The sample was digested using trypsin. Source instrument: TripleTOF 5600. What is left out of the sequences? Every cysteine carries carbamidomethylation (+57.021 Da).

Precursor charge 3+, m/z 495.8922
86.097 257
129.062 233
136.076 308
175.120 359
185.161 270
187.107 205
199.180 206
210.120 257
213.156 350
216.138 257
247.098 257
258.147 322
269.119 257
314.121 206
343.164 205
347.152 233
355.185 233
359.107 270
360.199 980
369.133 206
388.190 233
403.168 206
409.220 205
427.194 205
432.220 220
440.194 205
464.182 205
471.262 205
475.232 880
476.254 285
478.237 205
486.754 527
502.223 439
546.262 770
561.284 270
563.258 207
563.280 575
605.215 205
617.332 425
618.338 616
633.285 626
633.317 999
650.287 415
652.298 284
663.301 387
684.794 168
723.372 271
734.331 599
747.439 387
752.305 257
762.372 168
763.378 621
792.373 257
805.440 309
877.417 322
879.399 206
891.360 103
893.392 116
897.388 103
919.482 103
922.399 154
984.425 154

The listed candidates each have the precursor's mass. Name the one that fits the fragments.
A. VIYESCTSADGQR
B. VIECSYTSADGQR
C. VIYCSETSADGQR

Answer: B (VIECSYTSADGQR). Matching b and y ions: 7 for A, 10 for B and 7 for C.

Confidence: confident, 99%
Peaks accounted for: Imm-L/I = 86.10 | Imm-Y = 136.08 | y1 = 175.12 | a2 = 185.16 | b2 = 213.16 | y3-NH3 = 343.16 | y3 = 360.20 | y8-H2O^2+ = 440.19 | y4 = 475.23 | b4 = 502.22 | y5 = 546.26 | y6 = 633.29 | y12-H2O^2+ = 684.79 | y7 = 734.33 | b6 = 752.31 | y8-H2O = 879.40 | y8 = 897.39 | b8-H2O = 922.40 | y9 = 984.43